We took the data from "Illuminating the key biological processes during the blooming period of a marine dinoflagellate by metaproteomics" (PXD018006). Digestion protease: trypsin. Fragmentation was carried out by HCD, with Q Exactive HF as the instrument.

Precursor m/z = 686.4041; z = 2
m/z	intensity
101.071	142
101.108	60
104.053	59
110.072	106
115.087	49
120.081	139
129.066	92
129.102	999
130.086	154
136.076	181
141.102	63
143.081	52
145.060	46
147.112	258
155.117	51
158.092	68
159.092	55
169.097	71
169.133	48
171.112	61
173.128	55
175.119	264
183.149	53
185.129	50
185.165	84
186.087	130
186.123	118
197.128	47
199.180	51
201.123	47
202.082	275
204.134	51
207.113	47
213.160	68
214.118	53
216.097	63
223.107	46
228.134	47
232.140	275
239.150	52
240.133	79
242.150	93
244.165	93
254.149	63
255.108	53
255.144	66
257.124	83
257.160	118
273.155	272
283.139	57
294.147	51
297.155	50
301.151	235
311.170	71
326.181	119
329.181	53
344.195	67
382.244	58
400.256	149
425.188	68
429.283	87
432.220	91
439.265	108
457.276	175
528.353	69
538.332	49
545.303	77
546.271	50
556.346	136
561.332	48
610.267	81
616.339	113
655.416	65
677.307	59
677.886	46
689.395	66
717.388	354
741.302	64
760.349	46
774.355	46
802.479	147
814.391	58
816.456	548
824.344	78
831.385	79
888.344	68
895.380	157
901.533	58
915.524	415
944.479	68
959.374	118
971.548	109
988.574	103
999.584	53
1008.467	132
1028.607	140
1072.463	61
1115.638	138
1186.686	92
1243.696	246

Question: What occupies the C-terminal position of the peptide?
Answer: R, that is, arginine.

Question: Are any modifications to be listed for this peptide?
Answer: No reportable modification.

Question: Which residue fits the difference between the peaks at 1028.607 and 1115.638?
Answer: The residue mass of serine (S) is 87.032, which matches the gap of 87.031.

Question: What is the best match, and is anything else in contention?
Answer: {"KGASLVVTAIAEGR": 0.99}

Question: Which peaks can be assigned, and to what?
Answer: [(101.11, "a1"), (158.09, "y1-17"), (169.10, "b2-17"), (175.12, "y1"), (186.12, "b2"), (216.10, "int(GAS)"), (232.14, "y2"), (239.15, "b3-18"), (240.13, "b3-17"), (257.16, "b3"), (326.18, "b4-18"), (329.18, "int(GASL)"), (344.20, "b4"), (429.28, "a5"), (432.22, "y4"), (439.27, "b5-18"), (457.28, "b5"), (528.35, "a6"), (538.33, "b6-18"), (545.30, "y5"), (556.35, "b6"), (616.34, "y6"), (655.42, "b7"), (677.89, "precursor-17(2+)"), (717.39, "y7"), (816.46, "y8"), (915.52, "y9"), (1028.61, "y10"), (1115.64, "y11"), (1186.69, "y12"), (1243.70, "y13")]

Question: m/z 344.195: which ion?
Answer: m/z 344.195 is identified as b4, representing the first 4 residues (KGAS), charge 1+.